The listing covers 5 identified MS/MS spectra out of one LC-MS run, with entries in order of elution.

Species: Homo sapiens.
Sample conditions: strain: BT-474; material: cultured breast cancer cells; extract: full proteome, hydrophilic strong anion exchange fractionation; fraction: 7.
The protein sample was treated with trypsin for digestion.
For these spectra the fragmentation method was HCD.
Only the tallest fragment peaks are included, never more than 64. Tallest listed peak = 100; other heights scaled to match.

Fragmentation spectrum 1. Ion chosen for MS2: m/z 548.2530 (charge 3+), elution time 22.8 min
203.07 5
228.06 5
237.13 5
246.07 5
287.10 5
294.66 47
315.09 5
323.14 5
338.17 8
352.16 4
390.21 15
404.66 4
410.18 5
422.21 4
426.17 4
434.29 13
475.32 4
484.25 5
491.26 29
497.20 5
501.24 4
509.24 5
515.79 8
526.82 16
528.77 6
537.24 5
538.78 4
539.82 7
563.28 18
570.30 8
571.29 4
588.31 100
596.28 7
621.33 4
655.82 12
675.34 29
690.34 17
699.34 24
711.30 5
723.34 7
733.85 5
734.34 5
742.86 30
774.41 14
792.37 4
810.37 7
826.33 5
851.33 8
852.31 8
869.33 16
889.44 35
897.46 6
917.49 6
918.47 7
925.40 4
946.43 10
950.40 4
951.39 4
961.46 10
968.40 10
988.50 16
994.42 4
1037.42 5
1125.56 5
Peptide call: (carb)-DSSGQHVDVSPTSQR
Chance of being right: 99%
Precursor error: +1.8 ppm
Protein's organism: Homo sapiens
Observed mass: 1641.737 Da
Labelled peaks: 228.06 b2-H2O+ | 237.13 int HV | 246.07 b2+ | 294.66 y5++ | 315.09 b3-H2O+ | 323.14 int GQH | 338.17 y6++ | 352.16 int HVD | 390.21 y3+ | 410.18 int SGQH | 422.21 int GQHV | 426.17 b8-H2O++ | 491.26 y4+ | 563.28 y10++ | 570.30 y5-H2O+ | 571.29 y5-NH3+ | 588.31 y5+ | 655.82 y12++ | 675.34 y6+ | 690.34 y13-H2O++ | 699.34 y13++ | 733.85 y14-H2O++ | 734.34 y14-NH3++ | 742.86 y14++ | 774.41 y7+ | 851.33 b8-H2O+ | 852.31 b8-NH3+ | 869.33 b8+ | 889.44 y8+ | 951.39 b9-NH3+ | 968.40 b9+ | 988.50 y9+ | 1037.42 b10-H2O+ | 1125.56 y10+

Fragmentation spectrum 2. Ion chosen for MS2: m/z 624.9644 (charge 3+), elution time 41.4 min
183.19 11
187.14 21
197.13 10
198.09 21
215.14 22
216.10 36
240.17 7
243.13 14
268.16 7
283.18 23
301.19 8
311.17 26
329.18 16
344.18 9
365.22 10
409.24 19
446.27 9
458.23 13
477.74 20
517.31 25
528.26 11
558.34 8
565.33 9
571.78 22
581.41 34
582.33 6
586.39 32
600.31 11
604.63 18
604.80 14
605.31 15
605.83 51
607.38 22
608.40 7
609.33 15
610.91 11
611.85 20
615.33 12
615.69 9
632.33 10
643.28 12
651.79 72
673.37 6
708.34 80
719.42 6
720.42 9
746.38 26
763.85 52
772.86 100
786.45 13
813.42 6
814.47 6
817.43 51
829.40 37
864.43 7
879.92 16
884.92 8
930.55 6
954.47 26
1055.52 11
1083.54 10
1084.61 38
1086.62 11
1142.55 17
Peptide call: (carb)-ATIELC(cam)STHANDASALR
Chance of being right: 99%
Precursor error: -4.4 ppm
Protein's organism: Homo sapiens
Observed mass: 1871.871 Da
Labelled peaks: 187.14 int TI-CO | 197.13 int TI-H2O | 198.09 b2-H2O+ | 215.14 int TI | 216.10 b2+ | 243.13 int IE | 301.19 a3+ | 311.17 b3-H2O+ | 329.18 b3+ | 344.18 int TIE | 446.27 y4+ | 458.23 b4+ | 477.74 y9++ | 517.31 y5+ | 528.26 y10++ | 571.78 y11++ | 632.33 y6+ | 643.28 y12-NH3++ | 651.79 y12++ | 708.34 y13++ | 746.38 y7+ | 763.85 y14-H2O++ | 772.86 y14++ | 829.40 y15++ | 879.92 y16++ | 954.47 y9+ | 1055.52 y10+ | 1142.55 y11+

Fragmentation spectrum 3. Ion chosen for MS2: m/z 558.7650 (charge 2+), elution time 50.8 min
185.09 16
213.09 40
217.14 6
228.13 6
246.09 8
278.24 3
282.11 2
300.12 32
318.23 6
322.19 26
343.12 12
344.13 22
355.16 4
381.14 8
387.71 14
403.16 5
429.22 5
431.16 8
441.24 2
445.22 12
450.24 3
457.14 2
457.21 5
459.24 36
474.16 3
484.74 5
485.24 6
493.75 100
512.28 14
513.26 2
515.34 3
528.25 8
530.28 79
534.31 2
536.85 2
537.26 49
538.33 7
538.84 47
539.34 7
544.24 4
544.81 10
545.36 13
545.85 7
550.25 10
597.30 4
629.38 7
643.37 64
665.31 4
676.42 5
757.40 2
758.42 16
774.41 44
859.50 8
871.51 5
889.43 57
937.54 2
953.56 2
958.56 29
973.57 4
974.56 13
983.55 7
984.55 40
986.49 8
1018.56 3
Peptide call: (carb)-SPDMLAHFR
Chance of being right: 99%
Precursor error: -2.5 ppm
Protein's organism: Homo sapiens
Observed mass: 1115.515 Da
Labelled peaks: 185.09 int PD-CO | 213.09 int PD | 322.19 y2+ | 343.12 b3+ | 344.13 int PDM | 387.71 y6++ | 445.22 y7++ | 457.21 int PDML | 459.24 y3+ | 474.16 b4+ | 484.74 y8-H2O++ | 485.24 y8-H2O++ M+1 | 493.75 y8++ | 513.26 y4-NH3+ | 530.28 y4+ | 550.25 precursor-NH3++ | 643.37 y5+ | 774.41 y6+ | 889.43 y7+ | 986.49 y8+

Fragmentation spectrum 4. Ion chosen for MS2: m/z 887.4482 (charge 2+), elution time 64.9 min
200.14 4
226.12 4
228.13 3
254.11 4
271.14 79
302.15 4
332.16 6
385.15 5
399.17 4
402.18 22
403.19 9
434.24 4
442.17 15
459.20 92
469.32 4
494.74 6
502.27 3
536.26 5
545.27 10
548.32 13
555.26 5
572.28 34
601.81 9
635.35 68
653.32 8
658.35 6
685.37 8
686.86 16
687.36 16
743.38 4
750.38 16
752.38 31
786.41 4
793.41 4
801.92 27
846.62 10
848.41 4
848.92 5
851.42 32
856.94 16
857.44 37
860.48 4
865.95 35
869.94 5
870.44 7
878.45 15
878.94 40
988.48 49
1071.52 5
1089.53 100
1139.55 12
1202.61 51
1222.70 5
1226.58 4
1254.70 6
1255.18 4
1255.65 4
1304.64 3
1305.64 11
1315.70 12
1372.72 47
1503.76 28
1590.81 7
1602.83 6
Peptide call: (carb)-QVMGLITHTDSPYIR
Chance of being right: 99%
Precursor error: -3.4 ppm
Protein's organism: Homo sapiens
Observed mass: 1772.882 Da
Labelled peaks: 254.11 b2-NH3+ | 271.14 b2+ | 302.15 int MGL | 385.15 b3-NH3+ | 402.18 b3+ | 434.24 y3-NH3+ | 442.17 b4-NH3+ | 459.20 b4+ | 494.74 y8++ | 536.26 y9-H2O++ | 545.27 y9++ | 548.32 y4+ | 555.26 b5-NH3+ | 572.28 b5+ | 601.81 y10++ | 635.35 y5+ | 658.35 y11++ | 685.37 b6+ | 686.86 y12++ | 687.36 y12++ M+1 | 743.38 y13-H2O++ | 750.38 y6+ | 752.38 y13++ | 786.41 b7+ | 793.41 y14-NH3++ | 801.92 y14++ | 851.42 y7+ | 878.45 precursor-H2O++ | 878.94 precursor-NH3++ | 988.48 y8+ | 1071.52 y9-H2O+ | 1089.53 y9+ | 1139.55 b10+ | 1202.61 y10+ | 1226.58 b11+ | 1315.70 y11+ | 1372.72 y12+ | 1503.76 y13+ | 1602.83 y14+

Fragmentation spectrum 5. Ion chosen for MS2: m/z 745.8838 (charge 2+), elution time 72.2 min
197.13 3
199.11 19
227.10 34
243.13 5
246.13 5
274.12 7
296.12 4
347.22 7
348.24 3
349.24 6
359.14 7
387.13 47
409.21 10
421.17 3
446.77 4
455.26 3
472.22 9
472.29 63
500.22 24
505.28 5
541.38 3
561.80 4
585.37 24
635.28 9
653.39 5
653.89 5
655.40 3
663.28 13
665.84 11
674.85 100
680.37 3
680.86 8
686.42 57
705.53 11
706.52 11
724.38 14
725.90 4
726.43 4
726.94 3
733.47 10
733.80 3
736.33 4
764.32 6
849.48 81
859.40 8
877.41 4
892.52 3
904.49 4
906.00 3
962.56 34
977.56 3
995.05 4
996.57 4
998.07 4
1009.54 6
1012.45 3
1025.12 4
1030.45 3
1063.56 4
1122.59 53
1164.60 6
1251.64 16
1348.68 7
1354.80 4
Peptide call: (carb)-VPEC(cam)LYTLPSLR
Chance of being right: 99%
Precursor error: -4.6 ppm
Protein's organism: Homo sapiens
Observed mass: 1489.753 Da
Labelled peaks: 199.11 int PE-CO | 227.10 int PE | 246.13 int C(cam)L-CO | 274.12 int C(cam)L | 387.13 int PEC(cam) | 455.26 y4-NH3+ | 472.29 y4+ | 500.22 int PEC(cam)L | 561.80 y9++ | 585.37 y5+ | 663.28 int PEC(cam)LY | 665.84 y11-H2O++ | 674.85 y11++ | 686.42 y6+ | 764.32 int PEC(cam)LYT | 849.48 y7+ | 962.56 y8+ | 1122.59 y9+ | 1251.64 y10+ | 1348.68 y11+